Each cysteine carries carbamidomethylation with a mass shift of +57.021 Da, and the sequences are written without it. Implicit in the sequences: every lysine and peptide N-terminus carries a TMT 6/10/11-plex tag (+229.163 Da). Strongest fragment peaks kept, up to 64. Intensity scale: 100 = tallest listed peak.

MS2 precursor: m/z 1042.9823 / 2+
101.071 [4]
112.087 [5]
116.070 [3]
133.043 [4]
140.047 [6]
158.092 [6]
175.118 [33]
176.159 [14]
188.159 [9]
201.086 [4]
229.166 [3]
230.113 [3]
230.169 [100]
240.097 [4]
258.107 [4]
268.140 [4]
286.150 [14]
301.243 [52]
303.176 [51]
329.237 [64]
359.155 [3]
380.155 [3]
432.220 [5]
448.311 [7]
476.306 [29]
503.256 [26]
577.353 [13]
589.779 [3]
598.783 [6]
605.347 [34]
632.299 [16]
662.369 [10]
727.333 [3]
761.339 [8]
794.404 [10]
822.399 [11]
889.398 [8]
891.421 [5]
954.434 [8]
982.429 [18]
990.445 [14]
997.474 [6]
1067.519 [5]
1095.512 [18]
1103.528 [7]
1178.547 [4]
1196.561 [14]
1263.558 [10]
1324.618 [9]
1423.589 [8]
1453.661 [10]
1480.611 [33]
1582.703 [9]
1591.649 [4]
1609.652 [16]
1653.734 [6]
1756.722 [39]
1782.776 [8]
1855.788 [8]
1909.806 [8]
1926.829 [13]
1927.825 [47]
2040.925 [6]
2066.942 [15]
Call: VFEGCCLTQEEAEQR, secure, 99%
Mods: only the fixed ones
Chemical formula: C83[13C]4H138N23[15N]O31S2
Calculated mass: 2083.9506 Da
Matched intensity: 82%
Backbone bonds with an ion: 14 of 14
Protein's organism: Nematostella vectensis
Measured neutral mass: 2083.950 Da
Stretches of unproven order: none
Annotation: 230.169 (whole tag); 329.237 (b1); 301.243 (a1); 303.176 (y2); 1756.722 (y14); 605.347 (b3); 175.118 (y1); 1480.611 (y12); 476.306 (b2); 503.256 (y4); 1095.512 (b7); 982.429 (b6); 632.299 (y5); 1609.652 (y13); 1196.561 (b8); 286.150 (y2-NH3); 990.445 (y8); 577.353 (a3); 822.399 (b5); 1263.558 (y10); 1453.661 (b10); 662.369 (b4); 794.404 (a5); 1582.703 (b11); 1324.618 (b9); 889.398 (y7); 761.339 (y6); 1423.589 (y11); 1782.776 (b13); 954.434 (a6); 448.311 (a2); 1103.528 (y9); 158.092 (y1-NH3); 1653.734 (b12); 112.087 (imm(R-NH3)); 1067.519 (a7); 432.220 (y3); 101.071 (imm(Q)); 240.097 (int QE-H2O); 258.107 (int QE); 201.086 (int EA); 133.043 (imm(C(cam))); 1178.547 (b8-H2O); 1591.649 (y13-H2O); 230.113 (int TQ); 359.155 (int TQE)

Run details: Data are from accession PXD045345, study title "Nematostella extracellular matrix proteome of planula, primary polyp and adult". Taxon: Nematostella vectensis. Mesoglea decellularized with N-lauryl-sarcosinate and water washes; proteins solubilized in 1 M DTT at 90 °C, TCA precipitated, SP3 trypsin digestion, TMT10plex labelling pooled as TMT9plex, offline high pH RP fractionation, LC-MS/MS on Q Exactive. Experimental condition: material: decellularized mesoglea (extracellular matrix). The peptides come from proteins digested with trypsin. The instrument in this experiment was Q Exactive.